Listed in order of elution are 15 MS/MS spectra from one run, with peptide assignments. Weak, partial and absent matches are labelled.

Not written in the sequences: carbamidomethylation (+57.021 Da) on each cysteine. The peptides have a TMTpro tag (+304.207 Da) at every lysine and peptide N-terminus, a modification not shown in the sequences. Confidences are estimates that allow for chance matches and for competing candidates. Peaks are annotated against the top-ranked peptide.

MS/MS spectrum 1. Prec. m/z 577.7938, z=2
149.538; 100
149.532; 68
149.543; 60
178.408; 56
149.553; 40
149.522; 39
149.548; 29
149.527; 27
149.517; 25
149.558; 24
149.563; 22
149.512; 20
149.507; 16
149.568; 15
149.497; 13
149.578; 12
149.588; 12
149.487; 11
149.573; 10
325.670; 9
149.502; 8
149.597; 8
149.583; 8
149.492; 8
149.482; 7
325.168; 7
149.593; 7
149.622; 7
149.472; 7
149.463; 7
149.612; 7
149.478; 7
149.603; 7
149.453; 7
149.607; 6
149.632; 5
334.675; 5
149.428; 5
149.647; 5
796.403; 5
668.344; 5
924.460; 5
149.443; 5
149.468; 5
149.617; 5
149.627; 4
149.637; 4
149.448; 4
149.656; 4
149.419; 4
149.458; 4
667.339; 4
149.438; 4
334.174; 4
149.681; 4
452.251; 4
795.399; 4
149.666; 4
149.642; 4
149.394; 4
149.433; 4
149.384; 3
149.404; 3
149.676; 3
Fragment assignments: none
Possible identities: unknown

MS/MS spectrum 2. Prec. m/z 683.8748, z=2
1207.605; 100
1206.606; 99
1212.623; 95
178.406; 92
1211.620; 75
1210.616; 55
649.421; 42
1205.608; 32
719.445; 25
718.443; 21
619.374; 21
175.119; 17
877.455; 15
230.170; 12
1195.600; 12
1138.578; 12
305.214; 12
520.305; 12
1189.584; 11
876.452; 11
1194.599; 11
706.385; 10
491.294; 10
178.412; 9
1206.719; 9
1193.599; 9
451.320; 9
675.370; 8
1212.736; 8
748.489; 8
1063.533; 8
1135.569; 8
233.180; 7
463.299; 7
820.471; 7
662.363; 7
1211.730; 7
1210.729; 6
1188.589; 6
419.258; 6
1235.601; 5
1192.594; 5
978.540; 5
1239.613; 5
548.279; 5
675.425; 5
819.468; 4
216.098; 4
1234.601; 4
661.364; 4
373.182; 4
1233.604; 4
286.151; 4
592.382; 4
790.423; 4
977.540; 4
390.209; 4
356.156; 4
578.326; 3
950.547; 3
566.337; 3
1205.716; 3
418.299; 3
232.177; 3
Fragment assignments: {"y1": 175.119, "intact tag": 305.214, "y8": 876.452, "b3": 706.385, "b1": 491.294, "a1": 463.299, "y5": 548.279, "b4": 819.468, "y6": 661.364, "y3-NH3": 373.182, "y2-NH3": 286.151, "b6": 977.540, "y3": 390.209, "b2": 578.326}
Possible identities:
1. WSQLGTSQR (0.80)

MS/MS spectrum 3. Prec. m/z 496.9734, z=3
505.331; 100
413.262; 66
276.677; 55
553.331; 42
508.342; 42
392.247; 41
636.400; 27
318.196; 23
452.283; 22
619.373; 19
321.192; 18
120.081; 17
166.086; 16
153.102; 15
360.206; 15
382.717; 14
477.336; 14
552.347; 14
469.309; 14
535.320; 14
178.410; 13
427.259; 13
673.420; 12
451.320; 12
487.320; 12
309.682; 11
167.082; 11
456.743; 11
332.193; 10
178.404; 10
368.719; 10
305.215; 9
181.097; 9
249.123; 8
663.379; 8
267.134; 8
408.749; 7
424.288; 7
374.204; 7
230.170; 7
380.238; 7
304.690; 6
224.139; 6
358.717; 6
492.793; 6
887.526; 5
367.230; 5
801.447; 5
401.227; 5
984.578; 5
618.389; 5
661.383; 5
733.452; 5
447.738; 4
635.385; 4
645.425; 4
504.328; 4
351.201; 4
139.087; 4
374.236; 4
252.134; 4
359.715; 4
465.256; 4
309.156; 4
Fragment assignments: {"b2": 505.331, "y2": 508.342, "b1": 392.247, "y3": 636.400, "y3-NH3": 619.373, "a2": 477.336, "b4": 673.420, "y1": 451.320, "b2-H2O": 487.320, "intact tag": 305.215, "y5++": 408.749, "y4-NH3++": 358.717, "y7++": 492.793, "y6": 887.526, "y4++": 367.230, "y7": 984.578, "y3-H2O": 618.389, "y4": 733.452, "a4": 645.425, "internal-PAT[Dehydrated]": 252.134, "internal-T[Dehydrated]PQ": 309.156}
Possible identities:
1. SLPAT[Dehydrated]PQGK (0.90)
Mods: dehydration on T5; Error: +1.8 ppm

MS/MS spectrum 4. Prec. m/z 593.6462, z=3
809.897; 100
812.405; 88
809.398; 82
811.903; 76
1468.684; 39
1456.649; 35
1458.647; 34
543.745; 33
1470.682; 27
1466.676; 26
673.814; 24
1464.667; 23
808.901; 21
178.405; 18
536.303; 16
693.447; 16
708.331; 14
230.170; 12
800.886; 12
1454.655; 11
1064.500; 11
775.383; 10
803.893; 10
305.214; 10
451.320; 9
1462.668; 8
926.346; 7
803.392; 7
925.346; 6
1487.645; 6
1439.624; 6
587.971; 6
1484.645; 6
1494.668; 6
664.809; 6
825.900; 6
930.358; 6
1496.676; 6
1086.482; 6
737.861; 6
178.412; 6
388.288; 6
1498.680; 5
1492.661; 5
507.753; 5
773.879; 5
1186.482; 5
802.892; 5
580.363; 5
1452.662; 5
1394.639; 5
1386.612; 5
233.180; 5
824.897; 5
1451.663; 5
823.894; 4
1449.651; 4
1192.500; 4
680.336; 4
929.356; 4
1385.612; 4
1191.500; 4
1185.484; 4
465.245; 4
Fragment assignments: {"y6++": 536.303, "y3": 693.447, "b3": 708.331, "intact tag": 305.214, "y1": 451.320, "precursor-NH3+++": 587.971, "b6": 1086.482, "y2": 580.363, "a3": 680.336, "b1": 465.245}
Possible identities:
1. CNELQDIEK + a sodium ion in place of a proton (+21.982 Da) (site open) (0.40)

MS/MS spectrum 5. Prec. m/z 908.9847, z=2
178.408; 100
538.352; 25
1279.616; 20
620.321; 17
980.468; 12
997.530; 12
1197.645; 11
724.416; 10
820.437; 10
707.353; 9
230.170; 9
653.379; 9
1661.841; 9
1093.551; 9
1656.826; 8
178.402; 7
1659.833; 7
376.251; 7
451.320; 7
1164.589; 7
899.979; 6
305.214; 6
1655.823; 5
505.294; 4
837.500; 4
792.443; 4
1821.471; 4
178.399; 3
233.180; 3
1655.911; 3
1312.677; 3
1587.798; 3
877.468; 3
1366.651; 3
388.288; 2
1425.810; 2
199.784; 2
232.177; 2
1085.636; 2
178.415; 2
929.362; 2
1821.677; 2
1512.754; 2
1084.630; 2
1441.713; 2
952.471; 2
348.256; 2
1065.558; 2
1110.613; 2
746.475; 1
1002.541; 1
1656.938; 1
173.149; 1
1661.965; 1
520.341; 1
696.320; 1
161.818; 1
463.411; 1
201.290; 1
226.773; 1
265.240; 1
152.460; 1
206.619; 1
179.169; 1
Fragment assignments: {"y2": 538.352, "b9": 1279.616, "b3": 620.321, "b6": 980.468, "y6": 997.530, "y8": 1197.645, "y4": 724.416, "b5": 820.437, "b4": 707.353, "y3": 653.379, "b7": 1093.551, "b1": 376.251, "y1": 451.320, "b8": 1164.589, "precursor-H2O++": 899.979, "intact tag": 305.214, "b2": 505.294, "y5": 837.500, "a5": 792.443, "y9": 1312.677, "b10": 1366.651, "y10": 1441.713, "a6": 952.471, "a1": 348.256, "a7": 1065.558, "y7": 1110.613, "y2-H2O": 520.341}
Possible identities:
1. AEDSICLADSK (0.99)
Mods: only the fixed ones; Error: +0.8 ppm

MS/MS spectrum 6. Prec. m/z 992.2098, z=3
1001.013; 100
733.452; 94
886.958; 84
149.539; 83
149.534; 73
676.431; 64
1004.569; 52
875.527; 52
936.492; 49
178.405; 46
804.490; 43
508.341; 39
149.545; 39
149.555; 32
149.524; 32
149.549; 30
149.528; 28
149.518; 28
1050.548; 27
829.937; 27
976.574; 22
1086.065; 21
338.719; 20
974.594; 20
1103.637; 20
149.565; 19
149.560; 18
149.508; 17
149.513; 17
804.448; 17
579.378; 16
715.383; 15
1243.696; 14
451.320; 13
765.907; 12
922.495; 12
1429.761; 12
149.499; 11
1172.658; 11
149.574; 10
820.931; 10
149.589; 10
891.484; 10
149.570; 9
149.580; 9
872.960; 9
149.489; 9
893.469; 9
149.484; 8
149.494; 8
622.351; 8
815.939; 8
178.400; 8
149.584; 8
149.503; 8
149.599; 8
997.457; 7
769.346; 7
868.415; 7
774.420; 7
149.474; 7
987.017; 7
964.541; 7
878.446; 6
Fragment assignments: {"b16++": 1001.013, "y5": 733.452, "b14++": 886.958, "y4": 676.431, "b6": 1004.569, "y7": 875.527, "b15++": 936.492, "y6": 804.490, "y2": 508.341, "b17++": 1050.548, "b13++": 829.937, "a6": 976.574, "b18++": 1086.065, "y4++": 338.719, "y8": 974.594, "y9": 1103.637, "b4": 804.448, "y3": 579.378, "b11++": 715.383, "b9": 1243.696, "y1": 451.320, "b12++": 765.907, "b11": 1429.761, "b8": 1172.658, "b13-H2O++": 820.931, "b5": 891.484, "y16-NH3++": 893.469, "b9++": 622.351, "b14-NH3++": 878.446}
Possible identities:
1. RVEN[Deamidated]SIPAAGETQNVEVAAGPAGK (0.98)
Mods: deamidation on N4; Error: +2.0 ppm

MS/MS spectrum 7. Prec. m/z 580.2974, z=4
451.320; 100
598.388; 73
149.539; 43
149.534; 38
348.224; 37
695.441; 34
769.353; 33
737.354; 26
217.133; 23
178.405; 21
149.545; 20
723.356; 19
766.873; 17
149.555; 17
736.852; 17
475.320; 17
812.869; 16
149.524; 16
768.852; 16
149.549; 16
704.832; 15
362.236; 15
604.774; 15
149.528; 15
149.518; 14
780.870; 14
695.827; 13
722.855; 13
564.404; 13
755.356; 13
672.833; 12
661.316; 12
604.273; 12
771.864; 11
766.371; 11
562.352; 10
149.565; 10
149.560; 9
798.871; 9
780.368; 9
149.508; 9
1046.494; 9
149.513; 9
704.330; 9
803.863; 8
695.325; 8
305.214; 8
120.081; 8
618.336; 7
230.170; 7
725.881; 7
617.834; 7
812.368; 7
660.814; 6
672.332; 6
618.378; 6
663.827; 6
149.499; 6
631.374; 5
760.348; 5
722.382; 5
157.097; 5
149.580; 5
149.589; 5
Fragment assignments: {"y1": 451.320, "y2": 598.388, "y3++": 348.224, "y3": 695.441, "b2": 475.320, "b1": 362.236, "b3": 562.352, "intact tag": 305.214, "imm F": 120.081, "y8++ isotope": 618.336, "y8++": 617.834, "b4": 722.382}
Possible identities:
1. GISCM[Oxidation]NTTLSESPFK + a sodium ion in place of a proton (+21.982 Da) (site open) (0.90)

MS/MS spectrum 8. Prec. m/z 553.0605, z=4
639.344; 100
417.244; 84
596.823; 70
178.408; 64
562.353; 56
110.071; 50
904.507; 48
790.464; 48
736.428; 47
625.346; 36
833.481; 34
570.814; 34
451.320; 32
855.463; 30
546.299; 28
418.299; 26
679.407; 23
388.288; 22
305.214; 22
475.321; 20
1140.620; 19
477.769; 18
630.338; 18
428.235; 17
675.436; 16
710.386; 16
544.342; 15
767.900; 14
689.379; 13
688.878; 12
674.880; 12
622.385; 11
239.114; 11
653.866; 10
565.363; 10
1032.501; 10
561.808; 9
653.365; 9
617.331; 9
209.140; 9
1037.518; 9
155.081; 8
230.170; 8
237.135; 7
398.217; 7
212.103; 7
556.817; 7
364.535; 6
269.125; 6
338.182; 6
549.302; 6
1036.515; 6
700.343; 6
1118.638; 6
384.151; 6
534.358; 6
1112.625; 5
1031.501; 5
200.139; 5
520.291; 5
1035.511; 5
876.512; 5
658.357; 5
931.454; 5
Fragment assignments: none
Possible identities: unknown

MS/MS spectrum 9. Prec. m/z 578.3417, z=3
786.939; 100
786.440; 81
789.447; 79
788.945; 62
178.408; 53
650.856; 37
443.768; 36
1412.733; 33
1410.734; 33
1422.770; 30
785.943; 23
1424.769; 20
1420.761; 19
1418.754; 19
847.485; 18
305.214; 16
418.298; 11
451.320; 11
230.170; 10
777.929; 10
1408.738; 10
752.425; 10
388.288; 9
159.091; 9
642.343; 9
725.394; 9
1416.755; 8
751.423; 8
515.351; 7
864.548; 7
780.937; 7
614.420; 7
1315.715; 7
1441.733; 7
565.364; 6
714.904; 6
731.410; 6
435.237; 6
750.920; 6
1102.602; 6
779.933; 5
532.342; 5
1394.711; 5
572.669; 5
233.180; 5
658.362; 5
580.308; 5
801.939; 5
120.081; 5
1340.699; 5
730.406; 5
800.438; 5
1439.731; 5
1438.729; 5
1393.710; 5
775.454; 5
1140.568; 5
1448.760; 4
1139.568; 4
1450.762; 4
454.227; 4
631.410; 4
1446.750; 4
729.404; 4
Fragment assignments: {"intact tag": 305.214, "b1": 418.298, "y1": 451.320, "y5": 864.548, "y9": 1315.715, "y2": 565.364, "y7": 1102.602, "b2": 532.342, "precursor-NH3+++": 572.669, "y9++": 658.362, "b3": 631.410}
Possible identities:
1. LNVTDSVINK and a sodium ion in place of a proton (+21.982 Da), position not fixed by the fragments (0.40)

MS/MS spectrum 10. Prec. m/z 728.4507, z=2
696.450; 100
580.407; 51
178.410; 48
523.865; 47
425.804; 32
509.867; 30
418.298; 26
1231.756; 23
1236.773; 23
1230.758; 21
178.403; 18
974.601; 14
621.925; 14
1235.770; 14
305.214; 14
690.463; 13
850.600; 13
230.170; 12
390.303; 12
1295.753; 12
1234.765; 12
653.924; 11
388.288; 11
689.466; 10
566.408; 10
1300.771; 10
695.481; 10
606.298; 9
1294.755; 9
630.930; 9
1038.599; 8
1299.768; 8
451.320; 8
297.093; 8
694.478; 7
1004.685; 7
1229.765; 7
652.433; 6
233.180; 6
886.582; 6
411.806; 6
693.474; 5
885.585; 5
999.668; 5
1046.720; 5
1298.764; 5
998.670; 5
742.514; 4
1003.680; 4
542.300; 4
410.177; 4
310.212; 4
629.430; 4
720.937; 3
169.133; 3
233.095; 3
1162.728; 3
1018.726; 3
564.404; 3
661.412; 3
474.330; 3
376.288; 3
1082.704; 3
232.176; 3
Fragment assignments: {"precursor-CH4SO++": 696.450, "b5++": 580.407, "b4++": 523.865, "b1": 418.298, "y6-CH4SO": 974.601, "intact tag": 305.214, "b2": 850.600, "a1": 390.303, "b6++": 653.924, "y5": 606.298, "y6": 1038.599, "y2": 297.093, "b4": 1046.720, "internal-KPVL": 742.514, "y5-CH4SO": 542.300, "y3": 410.177, "internal-PVL": 310.212, "internal-KPV": 629.430, "y2-CH4SO": 233.095, "a4": 1018.726}
Possible identities:
1. IKPVLM[Oxidation]M (0.95)
Mods: oxidation on M6; Error: +1.3 ppm

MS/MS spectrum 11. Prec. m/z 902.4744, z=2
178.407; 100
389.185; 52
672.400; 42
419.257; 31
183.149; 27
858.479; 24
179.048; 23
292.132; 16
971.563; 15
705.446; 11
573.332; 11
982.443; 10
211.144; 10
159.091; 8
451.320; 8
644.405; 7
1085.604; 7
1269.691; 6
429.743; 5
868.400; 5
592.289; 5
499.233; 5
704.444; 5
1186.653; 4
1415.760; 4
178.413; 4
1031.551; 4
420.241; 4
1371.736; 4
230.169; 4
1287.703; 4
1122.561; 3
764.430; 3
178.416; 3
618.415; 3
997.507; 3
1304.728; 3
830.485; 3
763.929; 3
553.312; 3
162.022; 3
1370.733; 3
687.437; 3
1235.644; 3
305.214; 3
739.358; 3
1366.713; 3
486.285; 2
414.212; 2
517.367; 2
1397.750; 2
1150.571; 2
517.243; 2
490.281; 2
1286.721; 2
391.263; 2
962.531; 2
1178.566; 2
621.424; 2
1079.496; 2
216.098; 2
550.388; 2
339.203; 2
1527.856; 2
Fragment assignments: {"y3": 389.185, "b4": 672.400, "b1": 419.257, "internal-PL-CO": 183.149, "b5": 858.479, "y1": 179.048, "y2": 292.132, "b6": 971.563, "b3": 573.332, "internal-PL": 211.144, "imm W": 159.091, "a4": 644.405, "b7": 1085.604, "b9-H2O": 1269.691, "y4-H2O": 499.233, "b8": 1186.653, "b10": 1415.760, "b9": 1287.703, "a5": 830.485, "internal-PGVWL": 553.312, "intact tag": 305.214, "internal-WLN": 414.212, "b10-H2O": 1397.750, "y4": 517.243, "a1": 391.263, "internal-NT": 216.098, "internal-QPL": 339.203}
Possible identities:
1. NPGVWLNTTQPLC (0.99)
Mods: only the fixed ones; Error: +1.8 ppm

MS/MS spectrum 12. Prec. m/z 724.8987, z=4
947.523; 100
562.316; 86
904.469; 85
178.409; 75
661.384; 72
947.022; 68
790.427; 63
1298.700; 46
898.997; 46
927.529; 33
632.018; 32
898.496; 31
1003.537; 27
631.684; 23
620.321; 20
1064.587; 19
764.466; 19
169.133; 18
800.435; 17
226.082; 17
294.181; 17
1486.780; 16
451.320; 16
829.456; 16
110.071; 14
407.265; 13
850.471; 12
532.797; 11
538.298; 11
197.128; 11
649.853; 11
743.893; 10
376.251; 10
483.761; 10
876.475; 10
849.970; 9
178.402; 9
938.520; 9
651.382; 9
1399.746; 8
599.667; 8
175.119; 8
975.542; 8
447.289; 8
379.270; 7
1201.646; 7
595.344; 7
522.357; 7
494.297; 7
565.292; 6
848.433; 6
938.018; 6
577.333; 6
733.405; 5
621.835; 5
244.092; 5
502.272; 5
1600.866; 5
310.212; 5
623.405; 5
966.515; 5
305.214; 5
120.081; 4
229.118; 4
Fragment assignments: {"y16++ isotope": 947.523, "b3": 562.316, "b6": 904.469, "b4": 661.384, "y16++": 947.022, "b5": 790.427, "y10": 1298.700, "y15++ isotope": 898.997, "y7": 927.529, "y16+++ isotope": 632.018, "y15++": 898.496, "b7": 1003.537, "y16+++": 631.684, "y8": 1064.587, "y6": 764.466, "internal-VP-CO": 169.133, "y13++": 800.435, "internal-EN-H2O": 226.082, "internal-VPP": 294.181, "y12": 1486.780, "imm H": 110.071, "internal-PPVI": 407.265, "y14++ isotope": 850.471, "y8++": 532.797, "y4": 538.298, "internal-VP": 197.128, "y10++": 649.853, "y12++": 743.893, "b1": 376.251, "a6": 876.475, "y14++": 849.970, "y16-H2O++ isotope": 938.520, "y5": 651.382, "y11": 1399.746, "y1": 175.119, "a7": 975.542, "b2": 447.289, "y9": 1201.646, "internal-PPVIST": 595.344, "internal-PPVIS": 494.297, "y16-H2O++": 938.018, "internal-EN": 244.092, "internal-PVI": 310.212, "intact tag": 305.214, "internal-VE": 229.118}
Possible identities:
1. AADVENVPPVISTPHHYLISIYR at M+1 (0.99)
Mods: only the fixed ones

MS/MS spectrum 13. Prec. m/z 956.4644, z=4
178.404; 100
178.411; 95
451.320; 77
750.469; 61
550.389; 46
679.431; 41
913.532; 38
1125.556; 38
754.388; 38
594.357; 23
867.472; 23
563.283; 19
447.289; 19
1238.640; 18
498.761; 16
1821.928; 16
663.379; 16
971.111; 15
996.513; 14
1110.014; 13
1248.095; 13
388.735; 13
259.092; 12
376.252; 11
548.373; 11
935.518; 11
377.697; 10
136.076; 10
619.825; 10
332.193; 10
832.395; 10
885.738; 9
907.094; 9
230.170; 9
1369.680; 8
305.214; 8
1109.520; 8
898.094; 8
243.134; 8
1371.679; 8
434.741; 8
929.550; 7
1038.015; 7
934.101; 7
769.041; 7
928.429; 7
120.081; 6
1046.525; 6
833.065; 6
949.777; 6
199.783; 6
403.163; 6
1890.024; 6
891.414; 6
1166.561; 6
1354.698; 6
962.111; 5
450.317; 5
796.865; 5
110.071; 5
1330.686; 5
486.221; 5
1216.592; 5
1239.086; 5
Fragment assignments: {"y1": 451.320, "y4": 750.469, "y2": 550.389, "y3": 679.431, "y5": 913.532, "b7": 1125.556, "b4": 754.388, "b3": 594.357, "b5": 867.472, "b2": 447.289, "b8": 1238.640, "b6": 996.513, "internal-EE": 259.092, "b1": 376.252, "imm Y": 136.076, "b9": 1369.680, "intact tag": 305.214, "internal-LE": 243.134, "imm F": 120.081, "y14++": 1046.525, "internal-CLE": 403.163, "imm H": 110.071}
Possible identities:
1. AAFCLEELMM[Oxidation]TNPHN[Deamidated]HLYCQQYAEVK (0.55)
2. AAFCLEELMM[Oxidation]TN[Deamidated]PHNHLYCQQYAEVK (0.20)
3. AAFCLEELMM[Oxidation]TNPHNHLYCQQYAEVK at M+1 (0.05)
4. AAFCLEELM[Oxidation]MTNPHN[Deamidated]HLYCQQYAEVK (0.05)

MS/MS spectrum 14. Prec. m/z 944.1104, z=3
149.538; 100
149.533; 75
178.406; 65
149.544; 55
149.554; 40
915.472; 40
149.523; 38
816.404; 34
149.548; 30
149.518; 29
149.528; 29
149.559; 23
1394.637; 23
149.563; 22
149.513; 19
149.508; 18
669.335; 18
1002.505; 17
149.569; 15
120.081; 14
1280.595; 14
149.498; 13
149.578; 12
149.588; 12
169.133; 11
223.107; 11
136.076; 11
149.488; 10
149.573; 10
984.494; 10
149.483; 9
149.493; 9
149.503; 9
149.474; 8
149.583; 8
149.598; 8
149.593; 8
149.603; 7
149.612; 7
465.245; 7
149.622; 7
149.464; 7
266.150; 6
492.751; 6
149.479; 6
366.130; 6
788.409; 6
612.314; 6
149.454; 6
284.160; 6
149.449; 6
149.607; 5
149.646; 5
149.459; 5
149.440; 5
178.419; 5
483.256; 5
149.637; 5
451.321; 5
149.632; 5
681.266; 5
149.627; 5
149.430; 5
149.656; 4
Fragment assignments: {"b5": 915.472, "b4": 816.404, "b9": 1394.637, "b3": 669.335, "b6": 1002.505, "imm F": 120.081, "b8": 1280.595, "y2": 223.107, "imm Y": 136.076, "b6-H2O": 984.494, "b1": 465.245, "internal-PVS-H2O": 266.150, "internal-SYD": 366.130, "a4": 788.409, "b2": 612.314, "internal-PVS": 284.160, "internal-PVSAQ": 483.256, "y6-H2O": 681.266}
Possible identities:
1. CFGFVSYDNPVSAQAAIQSM[Oxidation]NGF (0.90)
Mods: oxidation on M20; Error: +1.1 ppm

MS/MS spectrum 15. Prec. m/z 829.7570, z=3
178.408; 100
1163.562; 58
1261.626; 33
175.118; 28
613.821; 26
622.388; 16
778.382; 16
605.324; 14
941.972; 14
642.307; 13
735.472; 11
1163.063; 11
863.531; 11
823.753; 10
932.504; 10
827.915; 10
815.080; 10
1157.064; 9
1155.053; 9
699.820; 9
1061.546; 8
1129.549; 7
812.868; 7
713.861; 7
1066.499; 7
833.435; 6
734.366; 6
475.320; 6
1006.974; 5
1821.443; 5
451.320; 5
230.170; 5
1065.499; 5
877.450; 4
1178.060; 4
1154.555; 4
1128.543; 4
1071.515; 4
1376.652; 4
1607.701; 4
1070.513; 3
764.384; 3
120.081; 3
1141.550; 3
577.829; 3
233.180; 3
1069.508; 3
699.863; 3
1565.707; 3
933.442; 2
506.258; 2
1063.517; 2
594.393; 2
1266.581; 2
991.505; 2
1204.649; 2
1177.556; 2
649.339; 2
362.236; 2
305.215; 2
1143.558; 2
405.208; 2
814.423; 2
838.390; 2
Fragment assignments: {"y11": 1261.626, "y1": 175.118, "b3": 622.388, "y5": 605.324, "b4": 735.472, "b5": 863.531, "precursor-H2O+++": 823.753, "y8": 932.504, "y12++": 699.820, "y9": 1061.546, "y14++": 812.868, "y7": 833.435, "y6": 734.366, "b2": 475.320, "y17++": 1006.974, "y14-NH3": 1607.701, "imm F": 120.081, "y16++": 933.442, "y4": 506.258, "y18++": 1063.517, "a3": 594.393, "b1": 362.236, "intact tag": 305.215, "y3": 405.208}
Possible identities:
1. GLFIQPEDAEEVVEVTTER plus a sodium ion in place of a proton (+21.982 Da), site not determined (0.90)

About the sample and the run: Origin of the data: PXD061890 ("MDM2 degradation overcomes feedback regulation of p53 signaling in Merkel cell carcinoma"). The sample was prepared from Homo sapiens. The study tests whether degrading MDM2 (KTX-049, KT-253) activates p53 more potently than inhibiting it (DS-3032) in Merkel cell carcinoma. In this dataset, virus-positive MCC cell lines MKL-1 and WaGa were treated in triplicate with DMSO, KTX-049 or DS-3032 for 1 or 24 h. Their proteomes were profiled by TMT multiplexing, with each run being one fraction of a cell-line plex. The peptides result from digestion with trypsin. Acquired on Orbitrap Fusion Lumos with HCD.